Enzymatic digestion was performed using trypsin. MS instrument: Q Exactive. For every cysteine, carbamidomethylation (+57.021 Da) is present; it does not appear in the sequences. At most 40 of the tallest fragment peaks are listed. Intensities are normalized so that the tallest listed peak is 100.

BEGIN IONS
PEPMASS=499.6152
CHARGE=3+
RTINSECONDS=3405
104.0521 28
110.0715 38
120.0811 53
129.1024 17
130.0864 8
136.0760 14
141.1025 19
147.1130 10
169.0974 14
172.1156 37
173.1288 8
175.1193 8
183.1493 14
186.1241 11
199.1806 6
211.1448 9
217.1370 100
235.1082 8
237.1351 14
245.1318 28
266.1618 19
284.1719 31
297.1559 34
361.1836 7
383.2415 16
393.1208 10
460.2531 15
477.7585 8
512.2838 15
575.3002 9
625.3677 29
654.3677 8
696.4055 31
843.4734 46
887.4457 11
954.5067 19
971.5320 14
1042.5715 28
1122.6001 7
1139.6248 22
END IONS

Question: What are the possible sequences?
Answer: MILPAQFAIEVHK
Confidence: 99%

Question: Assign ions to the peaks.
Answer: 104.0521 [imm(M)]; 110.0715 [imm(H)]; 120.0811 [imm(F)]; 129.1024 [y1-H2O]; 130.0864 [y1-NH3]; 141.1025 [int. PA-CO]; 147.1130 [y1]; 169.0974 [int. PA]; 183.1493 [int. LP-CO]; 211.1448 [int. LP]; 217.1370 [a2]; 237.1351 [int. VH]; 245.1318 [b2]; 266.1618 [y2-H2O]; 284.1719 [y2]; 297.1559 [int. PAQ]; 383.2415 [y3]; 460.2531 [int. QFAI]; 477.7585 [y8-NH3++]; 512.2838 [y4]; 625.3677 [y5]; 654.3677 [b6]; 696.4055 [y6]; 843.4734 [y7]; 954.5067 [y8-NH3]; 971.5320 [y8]; 1042.5715 [y9]; 1122.6001 [y10-NH3]; 1139.6248 [y10]

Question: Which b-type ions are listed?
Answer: b2 and b6.

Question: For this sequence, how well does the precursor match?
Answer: Theoretical m/z 499.6146; mass error +1.1 ppm.

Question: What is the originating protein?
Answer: Nucleic acid-binding protein (FUT82_13300, A0A0B7GRU6, Treponema phagedenis), residues 206 to 218.